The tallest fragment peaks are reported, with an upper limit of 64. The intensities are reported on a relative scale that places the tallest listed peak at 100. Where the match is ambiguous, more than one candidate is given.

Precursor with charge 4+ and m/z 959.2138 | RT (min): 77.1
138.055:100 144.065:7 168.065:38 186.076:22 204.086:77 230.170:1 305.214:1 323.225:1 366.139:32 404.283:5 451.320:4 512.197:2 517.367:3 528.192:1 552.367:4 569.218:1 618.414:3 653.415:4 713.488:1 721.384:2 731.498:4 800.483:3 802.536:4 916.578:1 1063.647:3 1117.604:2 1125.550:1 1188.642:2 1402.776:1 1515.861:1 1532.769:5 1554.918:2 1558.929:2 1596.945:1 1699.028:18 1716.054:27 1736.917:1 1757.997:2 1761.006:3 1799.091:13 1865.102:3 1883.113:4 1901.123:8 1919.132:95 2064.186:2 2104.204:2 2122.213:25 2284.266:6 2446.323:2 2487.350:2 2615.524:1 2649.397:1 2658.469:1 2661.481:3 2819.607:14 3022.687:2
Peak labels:
y1 +K(tmtpro) 451.320
y2 +T 552.367
y3 +T 653.415
y4 +F 800.483
b1 +(tmtpro)-V 404.283
b2 +L 517.367
b3 +T 618.414
b4 +L 731.498
b5 +A 802.536
b6 +N 916.578
b7 +F 1063.647
b4-H2O 713.488
HexNAc fragment 138.055
HexNAc fragment 144.065
HexNAc-2H2O 168.065
HexNAc-H2O 186.076
HexNAc 204.086
HexHexNAc 366.139
HexHexNAcFuc 512.197
Hex2HexNAc 528.192
Y0 1716.054
Y1 1919.132
Y2 2122.213
Y3 2284.266
Y4 2446.323
tag ion 305.214
Peptide candidates: {"(tmtpro)-VLTLANFTTK(tmtpro) plus an N-glycan near 2118 Da; its composition is open": "probable, 90%"}
Observed mass: 3832.826 Da

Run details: Sample source (organism): Rattus norvegicus. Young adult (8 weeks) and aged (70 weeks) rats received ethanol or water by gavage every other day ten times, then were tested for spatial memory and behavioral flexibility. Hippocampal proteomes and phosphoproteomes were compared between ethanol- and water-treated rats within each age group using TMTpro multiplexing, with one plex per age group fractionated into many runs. Experimental condition: material: hippocampus; time: aged (70 weeks old at start); tmt mix: ethanol gavage and water gavage rats; fraction: 19. The digest was prepared with trypsin. Note that the instrument was Q Exactive HF.